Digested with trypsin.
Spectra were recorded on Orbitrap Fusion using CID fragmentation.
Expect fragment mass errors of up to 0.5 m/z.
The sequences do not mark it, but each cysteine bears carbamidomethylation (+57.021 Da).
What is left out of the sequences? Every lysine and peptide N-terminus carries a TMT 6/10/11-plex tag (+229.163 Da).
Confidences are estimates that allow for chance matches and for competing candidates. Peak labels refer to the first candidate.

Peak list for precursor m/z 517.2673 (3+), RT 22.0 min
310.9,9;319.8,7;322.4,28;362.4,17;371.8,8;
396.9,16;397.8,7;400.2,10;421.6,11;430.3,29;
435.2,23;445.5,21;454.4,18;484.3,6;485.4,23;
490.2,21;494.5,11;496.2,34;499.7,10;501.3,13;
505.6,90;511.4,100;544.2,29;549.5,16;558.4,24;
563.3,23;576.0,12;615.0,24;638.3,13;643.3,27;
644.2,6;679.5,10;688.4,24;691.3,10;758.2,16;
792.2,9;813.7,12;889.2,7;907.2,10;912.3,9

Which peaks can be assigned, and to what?
precursor-H2O+++ = 511.4, b6++ = 430.3, b3 = 544.2, b4 = 643.3, b10++ = 688.4, b9++ = 615.0, b8++ = 558.4, y3 = 435.2, y4 = 563.3, b7-H2O++ = 485.4, y7++ = 454.4, y6++ = 396.9, b7++ = 494.5, y5 = 691.3, b10-H2O++ = 679.5, y6 = 792.2, b4 isotope = 644.2

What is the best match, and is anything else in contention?
1. ADQVDTQQLM(ox)R | 99%

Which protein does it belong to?
EH domain-containing protein 4 (EHD4, Q9H223), residues 224 to 234.